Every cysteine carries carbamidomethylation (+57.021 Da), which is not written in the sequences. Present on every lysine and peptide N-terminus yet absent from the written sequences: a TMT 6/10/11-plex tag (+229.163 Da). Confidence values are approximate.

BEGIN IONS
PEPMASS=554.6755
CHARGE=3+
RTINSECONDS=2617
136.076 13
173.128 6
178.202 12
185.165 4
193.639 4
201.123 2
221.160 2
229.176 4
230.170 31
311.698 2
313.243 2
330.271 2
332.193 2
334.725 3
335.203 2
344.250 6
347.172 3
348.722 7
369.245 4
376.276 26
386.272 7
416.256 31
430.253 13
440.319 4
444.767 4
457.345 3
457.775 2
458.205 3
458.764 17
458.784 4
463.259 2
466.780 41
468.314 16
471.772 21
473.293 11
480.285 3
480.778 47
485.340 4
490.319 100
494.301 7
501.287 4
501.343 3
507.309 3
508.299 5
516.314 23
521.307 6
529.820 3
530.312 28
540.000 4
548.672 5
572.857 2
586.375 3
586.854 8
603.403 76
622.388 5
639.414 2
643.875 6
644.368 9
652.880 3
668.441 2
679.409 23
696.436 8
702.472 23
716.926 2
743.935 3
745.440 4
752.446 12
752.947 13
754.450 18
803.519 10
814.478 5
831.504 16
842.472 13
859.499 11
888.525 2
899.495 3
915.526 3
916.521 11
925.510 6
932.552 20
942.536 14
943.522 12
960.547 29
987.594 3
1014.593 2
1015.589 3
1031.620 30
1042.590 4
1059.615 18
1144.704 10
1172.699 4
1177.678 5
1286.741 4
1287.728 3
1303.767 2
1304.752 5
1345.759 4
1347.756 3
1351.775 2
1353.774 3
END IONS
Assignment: RVPGGYTVINK (prob. 99%)
Mods: only the fixed ones
Theoretical neutral mass: 1661.0030 Da
Error: +1.0 ppm
Matched intensity: 68%
Cleavages seen: 9 of 10
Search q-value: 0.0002
Source protein: Homogentisate 1,2-dioxygenase (Hgd, O09173)
Residues: 238-248
Taxon: Mus musculus
Measured neutral mass: 1661.005 Da
Order not fixed by the main ion series: P3-G4
Peak identities: {"490.319": "y2+", "603.403": "y3+", "480.778": "b7++", "230.170": "cleaved tag", "1031.620": "a8+", "960.547": "b7+", "530.312": "b8++", "376.276": "y1+", "679.409": "b5-NH3+", "702.472": "y4+", "471.772": "b7-H2O++", "932.552": "a7+", "1059.615": "b8+", "468.314": "b2-NH3+", "831.504": "precursor++", "942.536": "b7-H2O+", "136.076": "imm. Y", "430.253": "b6++", "842.472": "b6-NH3+", "943.522": "b7-NH3+", "859.499": "b6+", "473.293": "y2-NH3+", "1144.704": "a9+", "803.519": "y5+", "696.436": "b5+", "586.854": "b9++", "386.272": "b1+", "348.722": "b5++", "521.307": "b8-H2O++", "173.128": "int TV-CO", "643.875": "b10++", "622.388": "b4-NH3+", "548.672": "precursor-H2O+++", "1177.678": "y9+", "1172.699": "b9+", "1286.741": "b10+", "193.639": "b1++", "485.340": "b2+", "1042.590": "b8-NH3+", "586.375": "y3-NH3+", "457.345": "a2+", "201.123": "int TV", "668.441": "a5+", "311.698": "b4-NH3++", "639.414": "b4+"}

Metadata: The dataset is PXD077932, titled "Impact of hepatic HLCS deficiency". Taxonomy: Mus musculus. Sample details: run type: fraction series; material: liver; genotype: Hlcs floxed; time: 24 h fasted; tmt mix: eGFP-injected control and iCre-injected Hlcs liver knockout; fraction: 10. The protein sample was treated with trypsin for digestion. Acquired on Orbitrap Fusion Lumos with HCD.